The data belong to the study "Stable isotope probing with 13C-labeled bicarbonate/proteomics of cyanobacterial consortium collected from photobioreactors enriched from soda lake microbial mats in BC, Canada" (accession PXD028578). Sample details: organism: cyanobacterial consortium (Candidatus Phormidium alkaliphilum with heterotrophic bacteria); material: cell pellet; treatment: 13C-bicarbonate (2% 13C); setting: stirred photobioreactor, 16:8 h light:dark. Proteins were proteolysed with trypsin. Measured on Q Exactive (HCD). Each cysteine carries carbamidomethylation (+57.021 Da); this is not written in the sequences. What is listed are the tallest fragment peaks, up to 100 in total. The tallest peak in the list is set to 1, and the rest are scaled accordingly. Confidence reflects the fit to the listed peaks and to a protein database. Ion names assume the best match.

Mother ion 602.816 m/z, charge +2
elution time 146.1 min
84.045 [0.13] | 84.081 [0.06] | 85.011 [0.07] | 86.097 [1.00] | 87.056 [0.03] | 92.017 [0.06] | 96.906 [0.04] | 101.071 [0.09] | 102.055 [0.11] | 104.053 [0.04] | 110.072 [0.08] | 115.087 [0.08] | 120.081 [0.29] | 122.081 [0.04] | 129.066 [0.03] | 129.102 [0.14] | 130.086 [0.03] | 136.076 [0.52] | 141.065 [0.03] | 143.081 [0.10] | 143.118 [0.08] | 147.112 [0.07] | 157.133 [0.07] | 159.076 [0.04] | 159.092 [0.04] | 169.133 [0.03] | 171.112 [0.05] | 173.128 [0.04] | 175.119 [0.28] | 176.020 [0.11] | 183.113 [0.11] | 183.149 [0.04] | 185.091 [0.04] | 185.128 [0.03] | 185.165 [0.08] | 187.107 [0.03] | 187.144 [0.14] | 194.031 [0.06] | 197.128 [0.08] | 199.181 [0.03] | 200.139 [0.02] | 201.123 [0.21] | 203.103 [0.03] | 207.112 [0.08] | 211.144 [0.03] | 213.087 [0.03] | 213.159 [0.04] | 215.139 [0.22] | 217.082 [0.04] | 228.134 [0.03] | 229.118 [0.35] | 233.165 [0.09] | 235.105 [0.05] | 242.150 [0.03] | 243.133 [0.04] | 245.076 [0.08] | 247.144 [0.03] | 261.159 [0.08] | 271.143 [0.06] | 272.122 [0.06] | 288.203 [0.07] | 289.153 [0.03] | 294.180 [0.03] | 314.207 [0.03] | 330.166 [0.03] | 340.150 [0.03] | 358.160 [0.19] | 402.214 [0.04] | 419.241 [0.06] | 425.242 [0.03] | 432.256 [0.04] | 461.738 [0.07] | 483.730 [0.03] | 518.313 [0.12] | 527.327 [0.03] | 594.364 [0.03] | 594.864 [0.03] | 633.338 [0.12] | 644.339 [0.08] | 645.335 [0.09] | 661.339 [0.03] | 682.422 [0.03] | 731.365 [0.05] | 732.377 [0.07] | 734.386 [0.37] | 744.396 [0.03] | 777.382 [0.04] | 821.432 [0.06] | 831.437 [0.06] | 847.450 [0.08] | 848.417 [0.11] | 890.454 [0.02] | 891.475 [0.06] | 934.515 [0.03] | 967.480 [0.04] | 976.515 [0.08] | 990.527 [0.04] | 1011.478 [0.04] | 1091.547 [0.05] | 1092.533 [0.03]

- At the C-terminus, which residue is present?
  Arginine (R)

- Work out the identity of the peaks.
  - 175.119: y1 +R
- 288.203: y2 +L
- 419.241: y3 +M
- 518.313: y4 +V
- 633.338: y5 +D
- 734.386: y6 +T
- 976.515: y8 +EI
- 1091.547: y9 +D
- 229.118: b2 +LD
- 358.160: b3 +E
- 402.214: y3-NH3
- 340.150: b3-H2O
- 201.123: a2
- 330.166: a3
- 84.045: Imm-E-H2O
- 86.097: Imm-L/I
- 102.055: Imm-E
- 104.053: Imm-M

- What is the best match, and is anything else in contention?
  * LDEITDVMLR (confidence 99%)

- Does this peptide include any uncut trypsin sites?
  No, none.

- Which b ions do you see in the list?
  b2 and b3.